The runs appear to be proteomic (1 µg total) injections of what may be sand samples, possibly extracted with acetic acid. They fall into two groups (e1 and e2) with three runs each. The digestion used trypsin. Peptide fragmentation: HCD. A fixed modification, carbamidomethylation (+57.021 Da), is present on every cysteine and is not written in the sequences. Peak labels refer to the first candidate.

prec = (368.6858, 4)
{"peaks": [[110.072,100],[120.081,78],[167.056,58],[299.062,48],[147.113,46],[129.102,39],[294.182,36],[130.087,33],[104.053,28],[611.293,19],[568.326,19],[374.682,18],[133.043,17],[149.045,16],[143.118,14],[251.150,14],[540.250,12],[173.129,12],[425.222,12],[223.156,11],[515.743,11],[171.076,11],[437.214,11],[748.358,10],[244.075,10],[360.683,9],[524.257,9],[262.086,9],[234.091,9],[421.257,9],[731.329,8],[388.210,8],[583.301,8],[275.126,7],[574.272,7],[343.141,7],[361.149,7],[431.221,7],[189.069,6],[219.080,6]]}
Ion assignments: y1+ at 147.11; y2+ at 294.18; y3+ at 425.22; y4+ at 540.25; b2+ at 262.09; b5+ at 611.29; b6+ at 748.36; b6++ at 374.68; b7++ at 431.22; b9++ at 524.26; y1-H2O+ at 129.10; y1-NH3+ at 130.09; b2-H2O+ at 244.08; b3-H2O+ at 343.14; a1+ at 133.04; a2+ at 234.09; a5+ at 583.30; internal-LH-CO at 223.16; internal-LH at 251.15; internal-HH at 275.13; internal-LHH at 388.21; internal-HIAD at 437.21; Imm-M at 104.05; Imm-H at 110.07; Imm-F at 120.08
Best match: CTVLHHIADMFK, 0.99
Molecular formula: C65H102N18O17S2
Precursor error: +2.0 ppm
Backbone bonds with an ion: 8 of 11
Order taken from the database: C1-T2, V3-H5